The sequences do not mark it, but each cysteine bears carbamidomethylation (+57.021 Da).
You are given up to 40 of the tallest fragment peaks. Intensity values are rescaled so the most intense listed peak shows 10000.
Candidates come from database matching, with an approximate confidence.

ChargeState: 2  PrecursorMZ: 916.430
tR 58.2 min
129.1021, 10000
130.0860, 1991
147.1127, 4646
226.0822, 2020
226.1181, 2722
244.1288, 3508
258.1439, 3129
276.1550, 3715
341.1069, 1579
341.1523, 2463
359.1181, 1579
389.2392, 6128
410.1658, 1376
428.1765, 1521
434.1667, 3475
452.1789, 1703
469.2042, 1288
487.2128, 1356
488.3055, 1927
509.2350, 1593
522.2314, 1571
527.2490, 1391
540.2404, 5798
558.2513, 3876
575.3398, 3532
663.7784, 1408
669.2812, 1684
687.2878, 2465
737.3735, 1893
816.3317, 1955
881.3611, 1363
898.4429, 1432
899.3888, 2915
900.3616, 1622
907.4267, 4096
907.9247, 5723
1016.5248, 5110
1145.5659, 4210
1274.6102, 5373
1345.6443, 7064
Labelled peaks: y(1)-H2O = 129.10 | y(1)-NH3 = 130.09 | y(1) = 147.11 | b(2)-H2O = 226.08 | internal DK = 244.13 | y(2)-H2O = 258.14 | y(2) = 276.16 | b(3)-H2O = 341.11 | b(3) = 359.12 | y(3) = 389.24 | internal PNES = 428.18 | b(4)-H2O = 469.20 | b(4) = 487.21 | y(4) = 488.31 | b(5)-H2O = 540.24 | b(5) = 558.25 | y(5) = 575.34 | b(12)-H2O^2 = 663.78 | b(6)-H2O = 669.28 | b(6) = 687.29 | y(13)^2 = 737.37 | b(7) = 816.33 | y(8)-NH3 = 898.44 | b(8)-NH3 = 900.36 | precursor-H2O^2 = 907.43 | precursor-NH3^2 = 907.92 | y(9) = 1016.52 | y(10) = 1145.57 | y(11) = 1274.61 | y(12) = 1345.64
Interpretation: ENDKAEETPNESVLEK (99%)
Modifications: none | Calculated mass: 1830.8483 Da | Share of listed intensity explained: 83% | Species: Mus musculus | Order not shown by the fragments: E1-D3, T8-E11

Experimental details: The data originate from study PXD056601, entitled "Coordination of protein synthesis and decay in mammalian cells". In terms of species, the sample is from Mus musculus. Peptides were generated by digestion with trypsin. MS instrument: Orbitrap Exploris 480 | fragmentation: HCD.